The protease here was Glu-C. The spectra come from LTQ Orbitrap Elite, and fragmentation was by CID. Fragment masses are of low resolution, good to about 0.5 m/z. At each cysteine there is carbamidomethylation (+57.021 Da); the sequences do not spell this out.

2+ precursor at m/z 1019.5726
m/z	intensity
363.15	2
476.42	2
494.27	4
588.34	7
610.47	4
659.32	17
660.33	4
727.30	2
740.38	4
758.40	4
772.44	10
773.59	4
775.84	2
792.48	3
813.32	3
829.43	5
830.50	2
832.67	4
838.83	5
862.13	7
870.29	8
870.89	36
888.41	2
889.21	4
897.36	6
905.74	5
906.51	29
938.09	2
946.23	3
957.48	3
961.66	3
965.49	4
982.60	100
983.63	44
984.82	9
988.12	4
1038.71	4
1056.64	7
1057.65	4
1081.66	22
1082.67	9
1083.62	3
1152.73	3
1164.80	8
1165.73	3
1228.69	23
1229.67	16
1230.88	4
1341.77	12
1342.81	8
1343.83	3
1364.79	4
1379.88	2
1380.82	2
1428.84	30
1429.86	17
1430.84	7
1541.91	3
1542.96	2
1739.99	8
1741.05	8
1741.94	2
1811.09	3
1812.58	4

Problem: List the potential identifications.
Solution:
1. VQAPTLSIM[Oxidation]VPLLARGLNE | 99%

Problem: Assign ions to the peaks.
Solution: 588.34 is y5, 659.32 is y6, 772.44 is y7, 982.60 is y9, 1081.66 is y10, 1228.69 is y11, 1341.77 is y12, 1428.84 is y13, 1541.91 is y14, 1739.99 is y16, 870.89 is y16²⁺, 1811.09 is y17, 610.47 is b6, 957.48 is b9, 1056.64 is b10, 1379.88 is b13, 965.49 is y9-NH3, 792.48 is b8-H2O, 1038.71 is b10-H2O, 660.33 is y6 M+1, 773.59 is y7 M+1, 983.63 is y9 M+1, 1057.65 is b10 M+1, 1082.67 is y10 M+1, 1229.67 is y11 M+1, 1342.81 is y12 M+1, 1380.82 is b13 M+1, 1429.86 is y13 M+1, 1542.96 is y14 M+1, 1741.05 is y16 M+1

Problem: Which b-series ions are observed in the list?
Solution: b6, b9, b10 and b13.

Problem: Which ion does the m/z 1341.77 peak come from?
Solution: m/z 1341.77 is labelled y12, which refers to the last 12 residues (IMVPLLARGLNE), charge 1+.